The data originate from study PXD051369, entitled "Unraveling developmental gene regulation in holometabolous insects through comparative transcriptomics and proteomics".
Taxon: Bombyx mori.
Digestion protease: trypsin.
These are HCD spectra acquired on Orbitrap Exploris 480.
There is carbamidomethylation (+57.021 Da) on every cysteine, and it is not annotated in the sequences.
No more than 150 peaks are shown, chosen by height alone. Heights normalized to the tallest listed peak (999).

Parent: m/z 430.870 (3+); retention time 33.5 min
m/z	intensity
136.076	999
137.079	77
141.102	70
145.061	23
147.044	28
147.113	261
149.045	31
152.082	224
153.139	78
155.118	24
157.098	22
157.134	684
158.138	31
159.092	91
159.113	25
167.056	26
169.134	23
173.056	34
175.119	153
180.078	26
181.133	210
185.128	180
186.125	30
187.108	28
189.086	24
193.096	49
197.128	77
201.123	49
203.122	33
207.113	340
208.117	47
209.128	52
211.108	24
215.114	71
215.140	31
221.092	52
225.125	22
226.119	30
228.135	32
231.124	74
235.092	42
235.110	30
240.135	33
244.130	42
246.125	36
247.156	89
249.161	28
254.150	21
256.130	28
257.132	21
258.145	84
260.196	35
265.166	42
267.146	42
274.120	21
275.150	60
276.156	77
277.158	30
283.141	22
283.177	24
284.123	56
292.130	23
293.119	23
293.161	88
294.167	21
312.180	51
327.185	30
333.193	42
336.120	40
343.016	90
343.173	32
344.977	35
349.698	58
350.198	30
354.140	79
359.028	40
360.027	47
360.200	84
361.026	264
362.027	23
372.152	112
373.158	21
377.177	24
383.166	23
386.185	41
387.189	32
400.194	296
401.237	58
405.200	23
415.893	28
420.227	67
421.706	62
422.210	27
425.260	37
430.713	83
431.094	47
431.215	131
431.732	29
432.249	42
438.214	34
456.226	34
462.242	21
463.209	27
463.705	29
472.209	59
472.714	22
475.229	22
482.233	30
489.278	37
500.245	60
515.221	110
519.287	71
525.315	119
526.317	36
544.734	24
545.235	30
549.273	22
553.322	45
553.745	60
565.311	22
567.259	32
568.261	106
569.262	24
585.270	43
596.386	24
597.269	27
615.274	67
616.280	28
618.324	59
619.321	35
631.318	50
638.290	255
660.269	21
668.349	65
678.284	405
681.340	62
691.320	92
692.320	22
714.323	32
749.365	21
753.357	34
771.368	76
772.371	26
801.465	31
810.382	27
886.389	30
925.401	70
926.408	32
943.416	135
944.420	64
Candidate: IAYGDGVDKHTD
Estimated confidence: 99%
Alternatives: none
PTMs: none
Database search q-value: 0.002
Source protein: Low molecular mass lipoprotein PBMHP-12 (P09335)
Location: 137-148
Protein's organism: Bombyx mori
Neutral mass: 1289.588 Da
Residues whose order the peaks leave open: I1-A2, G6-V7, T11-D12
Matched peaks: 136.076 immonium Y, 157.134 a2, 185.128 b2, 943.416 y9, 372.152 y3, 354.140 y3-H2O, 137.079 immonium Y isotope, 771.368 y7, 925.401 y9-H2O, 615.274 y5, 944.420 y9 isotope, 500.245 y4, 553.745 y10^2+, 472.209 y9^2+, 235.092 y2, 386.185 y7^2+, 336.120 int(YGD), 753.357 y7-H2O, 926.408 y9-H2O isotope, 158.138 a2 isotope, 886.389 y8, 482.233 y4-H2O, 545.235 y10-NH3^2+, 616.280 y5 isotope, 597.269 y5-H2O, 463.209 y9-H2O^2+, 772.371 y7 isotope, 544.734 y10-H2O^2+, 377.177 y7-H2O^2+, 292.130 int(AYG), 472.714 y9^2+ isotope, 373.158 y3 isotope